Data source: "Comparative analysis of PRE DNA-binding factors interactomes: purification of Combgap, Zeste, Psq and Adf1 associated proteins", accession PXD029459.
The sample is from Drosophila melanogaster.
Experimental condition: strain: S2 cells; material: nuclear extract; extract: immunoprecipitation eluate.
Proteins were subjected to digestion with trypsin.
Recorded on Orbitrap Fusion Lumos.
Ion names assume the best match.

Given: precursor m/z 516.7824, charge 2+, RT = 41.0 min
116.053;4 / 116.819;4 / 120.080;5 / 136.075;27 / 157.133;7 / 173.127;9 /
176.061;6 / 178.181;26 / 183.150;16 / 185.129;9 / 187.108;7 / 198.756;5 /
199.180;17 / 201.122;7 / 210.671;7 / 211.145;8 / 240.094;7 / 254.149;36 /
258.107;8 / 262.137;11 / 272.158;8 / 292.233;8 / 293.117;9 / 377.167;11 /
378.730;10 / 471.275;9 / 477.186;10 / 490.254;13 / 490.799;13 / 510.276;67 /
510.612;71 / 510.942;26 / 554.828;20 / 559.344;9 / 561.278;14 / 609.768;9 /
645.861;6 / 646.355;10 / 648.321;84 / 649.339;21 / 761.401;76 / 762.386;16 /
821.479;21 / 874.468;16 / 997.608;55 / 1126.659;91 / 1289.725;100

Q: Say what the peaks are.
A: y2 +DK at 262.137 | y3 +D at 377.167 | y4 +I at 490.254 | y5 +A at 561.278 | y6 +S at 648.321 | y7 +I at 761.401 | b3 +ASI at 272.158 | b3-H2O at 254.149

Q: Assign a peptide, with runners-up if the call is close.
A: ASIISAIDDK (99%)

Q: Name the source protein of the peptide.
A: Tumor suppressor protein 101 (TSG101, Q9VVA7), residues 249 to 258.

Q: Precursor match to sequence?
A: m/z (calc) = 516.7822; error = +0.3 ppm.

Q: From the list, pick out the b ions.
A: b3.